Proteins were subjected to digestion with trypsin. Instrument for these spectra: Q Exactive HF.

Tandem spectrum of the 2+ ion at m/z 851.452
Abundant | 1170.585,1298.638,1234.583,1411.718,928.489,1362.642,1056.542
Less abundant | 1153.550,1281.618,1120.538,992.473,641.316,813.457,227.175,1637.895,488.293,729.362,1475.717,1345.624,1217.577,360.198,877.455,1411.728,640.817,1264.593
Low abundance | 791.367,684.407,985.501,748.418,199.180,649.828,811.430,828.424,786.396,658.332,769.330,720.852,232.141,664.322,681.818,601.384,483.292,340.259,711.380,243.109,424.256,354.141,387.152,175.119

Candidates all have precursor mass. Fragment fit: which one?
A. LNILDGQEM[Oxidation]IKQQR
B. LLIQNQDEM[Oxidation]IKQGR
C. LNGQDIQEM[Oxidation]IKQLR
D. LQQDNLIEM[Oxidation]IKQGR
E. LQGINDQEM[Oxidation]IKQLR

B; LLIQNQDEM[Oxidation]IKQGR.

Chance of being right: 99%
Labelled peaks:
  175.119 y1
  199.180 a2
  227.175 b2
  232.141 y2
  340.259 b3
  360.198 y3
  488.293 y4
  601.384 y5
  649.828 y11-CH4SO^2+
  681.818 y11^2+
  729.362 y12-H2O^2+
  748.418 y6
  786.396 y13-NH3^2+
  813.457 y7-CH4SO
  877.455 y7
  928.489 y8-CH4SO
  992.473 y8
  1056.542 y9-CH4SO
  1120.538 y9
  1170.585 y10-CH4SO
  1234.583 y10
  1298.638 y11-CH4SO
  1345.624 y11-NH3
  1362.642 y11
  1411.728 y12-CH4SO
  1475.717 y12